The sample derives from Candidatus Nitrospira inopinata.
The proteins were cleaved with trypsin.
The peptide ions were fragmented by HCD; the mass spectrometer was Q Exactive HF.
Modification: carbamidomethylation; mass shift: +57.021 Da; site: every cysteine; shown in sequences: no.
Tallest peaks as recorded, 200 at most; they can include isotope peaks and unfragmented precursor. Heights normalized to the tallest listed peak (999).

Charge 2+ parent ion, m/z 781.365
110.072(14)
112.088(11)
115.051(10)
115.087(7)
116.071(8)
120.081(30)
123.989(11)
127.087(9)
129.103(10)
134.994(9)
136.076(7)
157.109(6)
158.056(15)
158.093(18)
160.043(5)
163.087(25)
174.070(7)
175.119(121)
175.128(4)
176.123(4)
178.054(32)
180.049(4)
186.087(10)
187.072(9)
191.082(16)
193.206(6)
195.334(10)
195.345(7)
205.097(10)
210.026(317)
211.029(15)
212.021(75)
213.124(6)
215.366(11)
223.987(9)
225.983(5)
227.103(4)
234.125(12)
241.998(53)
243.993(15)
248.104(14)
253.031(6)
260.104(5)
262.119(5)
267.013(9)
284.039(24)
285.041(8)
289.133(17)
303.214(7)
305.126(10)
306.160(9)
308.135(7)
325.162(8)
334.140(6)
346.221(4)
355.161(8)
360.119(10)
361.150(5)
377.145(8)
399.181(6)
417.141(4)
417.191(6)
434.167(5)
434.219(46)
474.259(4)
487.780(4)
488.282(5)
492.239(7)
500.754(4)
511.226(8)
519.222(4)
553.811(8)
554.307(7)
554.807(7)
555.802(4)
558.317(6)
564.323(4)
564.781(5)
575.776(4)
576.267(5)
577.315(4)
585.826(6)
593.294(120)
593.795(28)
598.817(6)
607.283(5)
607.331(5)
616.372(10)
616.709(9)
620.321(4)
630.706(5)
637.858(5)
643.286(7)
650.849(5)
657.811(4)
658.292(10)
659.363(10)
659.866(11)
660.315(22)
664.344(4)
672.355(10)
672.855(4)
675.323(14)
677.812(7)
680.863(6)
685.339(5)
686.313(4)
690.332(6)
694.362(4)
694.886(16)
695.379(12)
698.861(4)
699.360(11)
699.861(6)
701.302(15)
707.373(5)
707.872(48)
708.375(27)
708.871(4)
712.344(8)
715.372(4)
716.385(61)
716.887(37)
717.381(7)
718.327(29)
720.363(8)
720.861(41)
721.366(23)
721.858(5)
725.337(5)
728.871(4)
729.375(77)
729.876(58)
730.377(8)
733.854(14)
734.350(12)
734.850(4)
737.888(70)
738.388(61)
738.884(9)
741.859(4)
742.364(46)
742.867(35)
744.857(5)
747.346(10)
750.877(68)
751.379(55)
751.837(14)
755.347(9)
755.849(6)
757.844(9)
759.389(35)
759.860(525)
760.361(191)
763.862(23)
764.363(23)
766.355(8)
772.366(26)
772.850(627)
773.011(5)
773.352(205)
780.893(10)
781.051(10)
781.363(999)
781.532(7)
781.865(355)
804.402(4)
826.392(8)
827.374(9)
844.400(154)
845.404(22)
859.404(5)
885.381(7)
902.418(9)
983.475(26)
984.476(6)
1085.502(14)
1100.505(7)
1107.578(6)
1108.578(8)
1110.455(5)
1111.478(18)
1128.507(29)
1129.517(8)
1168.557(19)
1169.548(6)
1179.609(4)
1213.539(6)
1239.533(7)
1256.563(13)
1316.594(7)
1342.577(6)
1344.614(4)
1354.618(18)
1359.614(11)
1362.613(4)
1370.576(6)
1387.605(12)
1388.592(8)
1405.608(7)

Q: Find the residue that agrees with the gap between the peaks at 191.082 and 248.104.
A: The gap comes to 57.022. The residue that fits is glycine (G), residue mass 57.021.

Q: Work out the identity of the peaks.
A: y1 at 175.119, y2 at 306.160, y3 at 434.219, y5 at 660.315, y6 at 747.346, y7 at 844.400, y8++ at 500.754, y9++ at 564.781, y10++ at 593.294, y11++ at 657.811, b1 at 191.082, b2 at 248.104, b3 at 377.145, b4 at 434.167, b6 at 718.327, b8 at 902.418, b10 at 1128.507, b11 at 1256.563, b12 at 1387.605, y1-H2O at 157.109, y1-NH3 at 158.093, y2-NH3 at 289.133, y3-NH3 at 417.191, y5-NH3 at 643.286, y7-H2O at 826.392, y7-NH3 at 827.374, y8-NH3 at 983.475, y8-NH3++ at 492.239, y10-NH3 at 1168.557, y12-NH3 at 1354.618, y12-NH3++ at 677.812, b6-NH3 at 701.302, b8-NH3 at 885.381, b10-NH3 at 1111.478, b11-NH3 at 1239.533, b12-NH3 at 1370.576, a1 at 163.087, a6 at 690.332, a12 at 1359.614, parent-H2O++ at 772.366, parent-NH3++ at 772.850, parent++ at 781.363, internal GQ at 186.087, internal GE at 187.072, internal PE at 227.103, internal PEQ at 355.161, immonium R-NH3 at 112.088, immonium F at 120.081, y1 13C at 176.123, y10++ 13C at 593.795, parent-NH3++ 13C at 773.352, parent++ 13C at 781.865, y7 13C at 845.404, y8-NH3 13C at 984.476, b10 13C at 1129.517

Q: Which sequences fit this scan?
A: [Carbamyl]-FGEGQRPSPEQMR (0.85); or other (0.15)

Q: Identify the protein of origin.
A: DUF4168 domain-containing protein (NITINOP_3321, A0A0S4KVZ7), residues 53 to 65.

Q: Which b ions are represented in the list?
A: b1, b2, b3, b4, b6, b8, b10, b11 and b12.

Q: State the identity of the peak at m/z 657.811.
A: That's y11++ at m/z 657.811, in other words the last 11 residues (EGQRPSPEQMR), charge 2+.